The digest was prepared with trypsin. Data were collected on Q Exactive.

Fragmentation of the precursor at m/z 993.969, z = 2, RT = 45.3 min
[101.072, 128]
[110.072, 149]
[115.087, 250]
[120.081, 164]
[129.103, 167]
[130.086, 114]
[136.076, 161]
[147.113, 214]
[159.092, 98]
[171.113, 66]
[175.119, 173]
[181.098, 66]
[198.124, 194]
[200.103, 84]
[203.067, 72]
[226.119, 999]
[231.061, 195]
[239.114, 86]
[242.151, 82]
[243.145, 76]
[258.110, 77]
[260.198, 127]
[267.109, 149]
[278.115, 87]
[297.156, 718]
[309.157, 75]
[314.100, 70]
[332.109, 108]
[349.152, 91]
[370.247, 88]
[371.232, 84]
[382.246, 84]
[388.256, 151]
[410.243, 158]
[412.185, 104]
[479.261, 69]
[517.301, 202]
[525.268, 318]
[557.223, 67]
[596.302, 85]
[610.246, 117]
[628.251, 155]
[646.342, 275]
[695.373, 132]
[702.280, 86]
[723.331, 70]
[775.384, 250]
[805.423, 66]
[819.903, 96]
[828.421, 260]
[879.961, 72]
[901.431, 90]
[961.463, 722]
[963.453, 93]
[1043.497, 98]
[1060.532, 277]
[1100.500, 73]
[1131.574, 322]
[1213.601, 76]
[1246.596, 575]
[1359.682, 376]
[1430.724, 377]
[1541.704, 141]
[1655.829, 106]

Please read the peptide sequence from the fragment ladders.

The 2+ precursor ion, m/z 993.969, has neutral mass 1985.923 Da.

y ions read from the C-terminal end; the starting point is water plus a proton (19.018):
y1 147.113: +128.095 = K
y2 260.198: +113.085 = L/I
y3 388.256: +128.058 = Q
y4 517.301: +129.045 = E
y5 646.342: +129.041 = E
y6 775.384: +129.042 = E
y7 961.463: +186.079 = W
y8 1060.532: +99.069 = V
y9 1131.574: +71.042 = A
y10 1246.596: +115.022 = D
y11 1359.682: +113.086 = L/I
y12 1430.724: +71.042 = A
y14 1655.829: +225.105 = a gap, perhaps P + Q
Interval from the last y ion to the full peptide (MH+): 331.10 = a gap (residues unknown)

For the b series, read from the N-terminus and start from a proton (1.007):
b2 231.061: +230.054 = a gap consistent with D + D
b3 332.109: +101.048 = T
b5 557.223: +225.114 = a gap, perhaps P + Q

Sequence with mass gaps: [gap 230.054]T[gap 225.114]ALDAVWEEEQLK. Read L as L or I.

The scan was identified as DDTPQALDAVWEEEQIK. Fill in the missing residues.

DD weighs 230.054, for the gap of 230.054.
PQ weighs 225.111, for the gap of 225.114.
The peptide's calculated mass is 1985.922 Da.

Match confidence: very strong
Matched peaks: 101.07 [immonium Q]; 129.10 [y1-H2O]; 130.09 [y1-NH3]; 147.11 [y1]; 159.09 [immonium W]; 171.11 [internal AV]; 198.12 [internal PQ-CO]; 200.10 [internal QA]; 203.07 [a2]; 226.12 [internal PQ]; 231.06 [b2]; 242.15 [internal QI]; 258.11 [internal EQ]; 260.20 [y2]; 297.16 [internal PQA]; 314.10 [b3-H2O]; 332.11 [b3]; 370.25 [y3-H2O]; 371.23 [y3-NH3]; 388.26 [y3]; 410.24 [internal PQAL]; 517.30 [y4]; 525.27 [internal PQALD]; 557.22 [b5]; 596.30 [internal PQALDA]; 610.25 [b6-H2O]; 646.34 [y5]; 723.33 [b7-H2O]; 775.38 [y6]; 819.90 [y14-NH3++]; 828.42 [y14++]; 961.46 [y7]; 1043.50 [y8-NH3]; 1060.53 [y8]; 1131.57 [y9]; 1246.60 [y10]; 1359.68 [y11]; 1430.72 [y12]; 1655.83 [y14]